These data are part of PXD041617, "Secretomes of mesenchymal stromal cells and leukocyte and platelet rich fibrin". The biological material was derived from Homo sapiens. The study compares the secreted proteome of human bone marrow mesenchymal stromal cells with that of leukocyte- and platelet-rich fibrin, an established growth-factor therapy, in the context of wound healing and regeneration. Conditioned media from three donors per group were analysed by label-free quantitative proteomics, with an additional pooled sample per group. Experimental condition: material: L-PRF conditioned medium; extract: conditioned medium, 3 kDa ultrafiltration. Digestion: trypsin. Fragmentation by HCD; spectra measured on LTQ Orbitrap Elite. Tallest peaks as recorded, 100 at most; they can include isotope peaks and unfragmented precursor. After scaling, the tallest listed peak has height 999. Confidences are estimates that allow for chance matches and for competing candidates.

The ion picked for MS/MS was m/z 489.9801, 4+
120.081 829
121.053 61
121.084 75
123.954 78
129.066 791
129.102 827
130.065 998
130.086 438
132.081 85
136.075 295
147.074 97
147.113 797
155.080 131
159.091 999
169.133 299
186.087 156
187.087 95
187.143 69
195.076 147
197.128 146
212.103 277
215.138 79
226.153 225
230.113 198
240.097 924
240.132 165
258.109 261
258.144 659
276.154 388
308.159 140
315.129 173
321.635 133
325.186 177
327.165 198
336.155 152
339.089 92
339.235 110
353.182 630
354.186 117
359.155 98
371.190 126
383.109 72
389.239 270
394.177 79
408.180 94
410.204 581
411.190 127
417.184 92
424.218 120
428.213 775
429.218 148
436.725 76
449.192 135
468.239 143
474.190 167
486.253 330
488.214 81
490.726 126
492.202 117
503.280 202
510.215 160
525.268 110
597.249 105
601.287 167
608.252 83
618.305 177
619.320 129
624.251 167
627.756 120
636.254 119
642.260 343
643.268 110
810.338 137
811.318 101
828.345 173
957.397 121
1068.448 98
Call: EQLGPVTQEFWDNLEK + an aluminium ion in place of three protons (+23.958 Da) (site open) (90%)
Peaks accounted for: 147.113 (y1), 276.154 (y2), 389.239 (y3), 503.280 (y4), 642.260 (y5), 321.635 (y5++), 828.345 (y6), 488.214 (y7++), 258.109 (b2), 371.190 (b3), 428.213 (b4), 525.268 (b5), 129.102 (y1-H2O), 130.086 (y1-NH3), 258.144 (y2-H2O), 486.253 (y4-NH3), 624.251 (y5-H2O), 810.338 (y6-H2O), 811.318 (y6-NH3), 957.397 (y7-H2O), 608.252 (y9-NH3++), 240.097 (b2-H2O), 353.182 (b3-H2O), 410.204 (b4-H2O), 411.190 (b4-NH3), 230.113 (a2), 155.080 (GP internal), 169.133 (PV-CO internal), 197.128 (PV internal), 359.155 (TQE internal), 120.081 (F immonium), 159.091 (W immonium), 121.084 (F immonium isotope), 354.186 (b3-H2O isotope), 429.218 (b4 isotope), 643.268 (y5 isotope)